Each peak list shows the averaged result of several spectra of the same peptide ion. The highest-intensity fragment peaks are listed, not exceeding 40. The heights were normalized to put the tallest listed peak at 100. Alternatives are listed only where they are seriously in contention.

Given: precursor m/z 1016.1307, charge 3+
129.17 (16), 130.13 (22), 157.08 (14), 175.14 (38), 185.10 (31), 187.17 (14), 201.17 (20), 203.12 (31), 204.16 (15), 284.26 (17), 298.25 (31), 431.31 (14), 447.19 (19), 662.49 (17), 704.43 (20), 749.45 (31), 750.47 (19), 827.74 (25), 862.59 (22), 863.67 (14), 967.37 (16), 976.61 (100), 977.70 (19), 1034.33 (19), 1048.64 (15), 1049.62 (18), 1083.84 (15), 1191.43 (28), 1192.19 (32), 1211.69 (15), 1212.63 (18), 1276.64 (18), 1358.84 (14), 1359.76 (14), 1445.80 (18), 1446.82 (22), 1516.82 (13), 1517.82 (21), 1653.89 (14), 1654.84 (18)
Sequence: TTLDSM[Oxidation]TDVDPTVHASFYWISSQ[Deamidated]YHK - 99%
Calculated mass: 3045.3702 Da
Explained intensity: 63%
Bond coverage: 14 of 25
Residues whose order the peaks leave open: L3-D4, S5-M6, T7-V9, P11-V13, W19-I20, S21-Q23, H25-K26
Identified fragments:
y2: 284.26
y3: 447.19
y6: 750.47
y8: 1049.62
y9: 1212.63
y10: 1359.76
y11: 1446.82
y12: 1517.82
y13: 1654.84
y13 2+: 827.74
y16 2+: 976.61
y17 2+: 1034.33
y20 2+: 1191.43
b2: 203.12
b4: 431.31
y1-H2O: 129.17
y1-NH3: 130.13
b2-H2O: 185.10
b3-H2O: 298.25
b12-NH3: 1276.64
a2: 175.14
y18 2+ or b19-H2O 2+: 1083.84

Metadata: Organism: Zea mays. These are HCD spectra. Low-resolution MS/MS; allow 0.5 m/z on fragment masses.